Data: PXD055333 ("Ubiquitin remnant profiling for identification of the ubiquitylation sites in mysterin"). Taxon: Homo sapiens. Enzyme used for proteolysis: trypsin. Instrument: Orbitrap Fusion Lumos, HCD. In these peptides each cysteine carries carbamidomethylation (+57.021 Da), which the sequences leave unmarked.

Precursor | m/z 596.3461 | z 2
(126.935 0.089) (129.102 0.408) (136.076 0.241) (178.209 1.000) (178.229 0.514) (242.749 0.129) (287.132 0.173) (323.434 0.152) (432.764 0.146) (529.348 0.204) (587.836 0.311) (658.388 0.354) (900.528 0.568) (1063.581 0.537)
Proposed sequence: KYK[GG]EALLGR (99%)
Modifications: a diglycine remnant of ubiquitin on K3; Chemical formula: C53H90N16O15; Monoisotopic mass: 1190.6772 Da; Mass error: +0.4 ppm; Bond coverage: 4 of 8; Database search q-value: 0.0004; Order not shown by the fragments: A5-R9
Peak assignments: 136.076: Imm-Y | 529.348: y5 | 587.836: p-NH3^2+ | 658.388: y6 | 900.528: y7 | 1063.581: y8